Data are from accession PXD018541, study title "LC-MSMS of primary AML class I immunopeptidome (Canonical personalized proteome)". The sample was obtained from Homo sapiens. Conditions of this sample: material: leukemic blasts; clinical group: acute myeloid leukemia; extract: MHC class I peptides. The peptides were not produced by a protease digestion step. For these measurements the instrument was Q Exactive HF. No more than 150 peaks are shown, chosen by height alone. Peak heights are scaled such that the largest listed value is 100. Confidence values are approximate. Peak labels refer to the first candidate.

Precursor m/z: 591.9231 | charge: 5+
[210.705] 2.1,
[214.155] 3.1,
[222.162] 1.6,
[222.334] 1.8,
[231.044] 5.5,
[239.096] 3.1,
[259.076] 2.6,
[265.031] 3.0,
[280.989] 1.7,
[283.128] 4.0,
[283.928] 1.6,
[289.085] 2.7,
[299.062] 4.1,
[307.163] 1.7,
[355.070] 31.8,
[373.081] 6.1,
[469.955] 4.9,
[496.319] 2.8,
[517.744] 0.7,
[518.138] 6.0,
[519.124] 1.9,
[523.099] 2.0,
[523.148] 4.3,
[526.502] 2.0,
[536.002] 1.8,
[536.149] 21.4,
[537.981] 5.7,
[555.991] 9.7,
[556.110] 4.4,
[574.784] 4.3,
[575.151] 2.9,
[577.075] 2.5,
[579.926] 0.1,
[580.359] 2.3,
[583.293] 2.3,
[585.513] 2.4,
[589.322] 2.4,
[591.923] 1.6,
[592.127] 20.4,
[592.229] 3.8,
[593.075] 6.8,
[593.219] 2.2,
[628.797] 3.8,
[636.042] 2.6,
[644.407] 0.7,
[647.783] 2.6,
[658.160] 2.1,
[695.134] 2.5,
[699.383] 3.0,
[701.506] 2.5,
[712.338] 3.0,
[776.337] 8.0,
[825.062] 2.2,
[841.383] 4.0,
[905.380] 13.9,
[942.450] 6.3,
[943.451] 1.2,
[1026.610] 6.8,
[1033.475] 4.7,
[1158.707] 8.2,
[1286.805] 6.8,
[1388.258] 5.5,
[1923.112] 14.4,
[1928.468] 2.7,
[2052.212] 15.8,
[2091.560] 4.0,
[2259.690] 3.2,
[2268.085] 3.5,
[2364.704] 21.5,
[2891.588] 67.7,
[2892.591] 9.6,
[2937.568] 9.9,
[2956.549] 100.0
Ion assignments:
m/z 776.337: y(5)
m/z 905.380: y(6) +E
m/z 1033.475: y(7) +K
m/z 1158.707: b(9)
m/z 1286.805: b(10) +K
m/z 1923.112: b(15)
m/z 712.338: y(5)-CH4SO
m/z 841.383: y(6)-CH4SO
m/z 591.923: precursor(5+)
Peptide call: KARRKLIYEKAKHYHKEYRQM(ox)Y, 0.60; else something unlisted, 0.40